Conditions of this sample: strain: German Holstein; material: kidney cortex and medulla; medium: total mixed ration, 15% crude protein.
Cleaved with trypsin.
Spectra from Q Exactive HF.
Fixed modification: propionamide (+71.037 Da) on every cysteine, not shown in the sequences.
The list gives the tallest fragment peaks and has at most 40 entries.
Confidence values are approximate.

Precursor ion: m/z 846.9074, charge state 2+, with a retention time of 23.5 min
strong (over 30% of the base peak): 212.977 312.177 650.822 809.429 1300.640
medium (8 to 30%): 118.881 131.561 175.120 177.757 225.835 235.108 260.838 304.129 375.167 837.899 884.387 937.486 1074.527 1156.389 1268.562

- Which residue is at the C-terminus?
  That is arginine (R).

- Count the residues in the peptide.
  Peptide length = 15 residues.

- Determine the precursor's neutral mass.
  Take the m/z, subtract 1.00728, multiply what remains by 2, and you get 1691.800 Da.

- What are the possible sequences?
  SFSAPEHQPSALEHR
Confidence in the match: very high, 99%
Also possible: none in contention

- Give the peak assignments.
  {"175.120": "y1", "235.108": "b2", "304.129": "b3-18", "312.177": "y2", "375.167": "b4-18", "650.822": "y11^2+", "809.429": "y7", "837.899": "precursor-18^2+", "884.387": "b8", "937.486": "y8", "1300.640": "y11"}

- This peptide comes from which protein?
  Catalase (CAT, P00432), residues 408 to 422.

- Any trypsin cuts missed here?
  Count: 0.

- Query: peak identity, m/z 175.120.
  The signal at m/z 175.120 is annotated y1: the last residue (R), charge 1+.

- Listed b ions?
  b2 and b8.